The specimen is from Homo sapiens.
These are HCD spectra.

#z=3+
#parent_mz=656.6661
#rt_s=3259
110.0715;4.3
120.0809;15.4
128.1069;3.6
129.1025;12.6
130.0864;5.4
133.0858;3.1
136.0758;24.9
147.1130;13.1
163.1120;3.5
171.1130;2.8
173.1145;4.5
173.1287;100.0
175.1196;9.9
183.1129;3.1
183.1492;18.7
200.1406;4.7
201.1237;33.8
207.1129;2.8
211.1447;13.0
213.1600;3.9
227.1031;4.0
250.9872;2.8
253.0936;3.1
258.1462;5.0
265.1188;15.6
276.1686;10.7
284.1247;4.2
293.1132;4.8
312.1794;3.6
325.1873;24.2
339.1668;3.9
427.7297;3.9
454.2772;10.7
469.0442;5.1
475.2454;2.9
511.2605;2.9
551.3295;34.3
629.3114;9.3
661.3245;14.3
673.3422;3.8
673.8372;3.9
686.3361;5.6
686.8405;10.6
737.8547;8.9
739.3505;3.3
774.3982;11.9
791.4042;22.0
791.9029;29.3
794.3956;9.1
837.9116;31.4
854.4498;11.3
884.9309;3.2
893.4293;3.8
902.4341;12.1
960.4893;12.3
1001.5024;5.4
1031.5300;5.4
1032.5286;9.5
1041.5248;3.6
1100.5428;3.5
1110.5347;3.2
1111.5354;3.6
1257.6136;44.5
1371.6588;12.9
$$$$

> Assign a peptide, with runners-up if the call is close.
TVGEPINPEAWLWYHR
Chance of being right: 0.99
Close rivals: none

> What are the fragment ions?
imm(H) = 110.0715; imm(Y) = 136.0758; a2+ = 173.1287; y1+ = 175.1196; b2-H2O+ = 183.1129; internal PI-CO = 183.1492; b2+ = 201.1237; internal PI = 211.1447; internal EP = 227.1031; b3+ = 258.1462; internal GEP = 284.1247; y2+ = 312.1794; internal PIN = 325.1873; y3+ = 475.2454; y9++ = 629.3114; y4+ = 661.3245; y10++ = 686.3361; y5+ = 774.3982; y12++ = 791.4042; y12++ 13C = 791.9029; y6+ = 960.4893; y7+ = 1031.5300; y9+ = 1257.6136; y10+ = 1371.6588

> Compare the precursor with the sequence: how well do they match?
Error +3.8 ppm vs. calculated m/z 656.6636.

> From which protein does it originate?
Acetyl-coenzyme A synthetase, cytoplasmic (ACSS2, Q9NR19), residues 437 to 452.

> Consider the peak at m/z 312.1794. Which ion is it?
The signal at m/z 312.1794 corresponds to y2+, namely the last 2 residues (HR), charge 1+.